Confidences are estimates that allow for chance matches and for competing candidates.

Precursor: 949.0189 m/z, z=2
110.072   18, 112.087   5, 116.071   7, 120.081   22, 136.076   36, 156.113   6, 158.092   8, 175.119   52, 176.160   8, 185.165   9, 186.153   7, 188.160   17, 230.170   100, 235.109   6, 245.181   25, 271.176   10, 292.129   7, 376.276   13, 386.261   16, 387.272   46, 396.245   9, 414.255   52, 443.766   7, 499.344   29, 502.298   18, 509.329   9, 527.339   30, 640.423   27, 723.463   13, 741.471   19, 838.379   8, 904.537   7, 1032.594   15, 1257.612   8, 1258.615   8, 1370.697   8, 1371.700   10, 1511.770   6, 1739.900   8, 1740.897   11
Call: [TMT6plex]-PSILTYQYAEDVIR
Posterior probability: 0.99
Not ruled out: -
PTMs: a TMT 6/10/11-plex tag on the N-terminus | Calculated mass: 1896.0196 Da | Precursor error: +1.9 ppm | Bonds covered: 9 of 13 | Source protein: Haloacid dehalogenase-like hydrolase domain-containing 5 (Hdhd5, Q91WM2) | Taxon: Mus musculus | Residues the ladder does not order: P1-S2, Y8-E10, V12-I13
Annotation:
110.072   18 <n/a>, 112.087   5 <immonium R-NH3>, 116.071   7 <n/a>, 120.081   22 <n/a>, 136.076   36 <immonium Y>, 156.113   6 <n/a>, 158.092   8 <y1-NH3>, 175.119   52 <y1>, 176.160   8 <n/a>, 185.165   9 <n/a>, 186.153   7 <n/a>, 188.160   17 <n/a>, 230.170   100 <whole tag>, 235.109   6 <YA internal>, 245.181   25 <n/a>, 271.176   10 <y2-NH3>, 292.129   7 <YQ internal>, 376.276   13 <n/a>, 386.261   16 <a2>, 387.272   46 <y3>, 396.245   9 <b2-H2O>, 414.255   52 <b2>, 443.766   7 <n/a>, 499.344   29 <a3>, 502.298   18 <y4>, 509.329   9 <b3-H2O>, 527.339   30 <b3>, 640.423   27 <b4>, 723.463   13 <b5-H2O>, 741.471   19 <b5>, 838.379   8 <n/a>, 904.537   7 <b6>, 1032.594   15 <b7>, 1257.612   8 <y10>, 1258.615   8 <y10 isotope>, 1370.697   8 <y11>, 1371.700   10 <y11 isotope>, 1511.770   6 <n/a>, 1739.900   8 <n/a>, 1740.897   11 <n/a>

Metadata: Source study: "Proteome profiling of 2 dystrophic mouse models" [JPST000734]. The origin of the sample is Mus musculus. The sample: strain: C57BL/6 background; material: tibialis anterior muscle; health: mixed: healthy and Duchenne muscular dystrophy models; multiplexed genotypes: wild type, mdx, mdx52 (3 mice each); fraction: IEF fraction 42. Proteolysis: trypsin. The peptide ions were fragmented by HCD; the mass spectrometer was Q Exactive.